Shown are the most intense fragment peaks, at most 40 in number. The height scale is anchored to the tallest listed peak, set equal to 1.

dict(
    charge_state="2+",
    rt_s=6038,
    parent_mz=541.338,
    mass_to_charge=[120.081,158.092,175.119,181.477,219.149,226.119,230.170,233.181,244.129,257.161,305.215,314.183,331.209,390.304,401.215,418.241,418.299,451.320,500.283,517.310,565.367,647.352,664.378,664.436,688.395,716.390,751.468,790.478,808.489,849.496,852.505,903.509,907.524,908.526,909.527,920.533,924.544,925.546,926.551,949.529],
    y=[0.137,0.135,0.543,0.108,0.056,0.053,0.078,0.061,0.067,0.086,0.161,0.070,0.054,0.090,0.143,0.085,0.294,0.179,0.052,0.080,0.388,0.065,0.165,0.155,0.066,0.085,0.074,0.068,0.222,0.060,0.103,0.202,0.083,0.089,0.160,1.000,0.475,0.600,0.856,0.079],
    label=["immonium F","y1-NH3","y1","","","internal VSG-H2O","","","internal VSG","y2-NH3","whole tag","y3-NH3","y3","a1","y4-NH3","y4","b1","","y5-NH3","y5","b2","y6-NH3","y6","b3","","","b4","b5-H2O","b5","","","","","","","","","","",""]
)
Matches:
1) [+304.2071]-LFVSGVR, very strong
Modifications: a TMTpro tag on the N-terminus
Calculated mass: 1080.6616 Da
Explained intensity: 42%
Bond coverage: 6 of 6
Order taken from the database: none

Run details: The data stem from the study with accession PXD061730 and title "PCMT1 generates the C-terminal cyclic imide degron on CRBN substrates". Organisms in this study: Homo sapiens and Mus musculus. Sample details: run type: fraction series; material: hippocampus; tmt channels: wild type and Crbn knockout mice (4 each); fraction: 10. The proteins underwent trypsin digestion. Run on Orbitrap Eclipse, fragmented with HCD.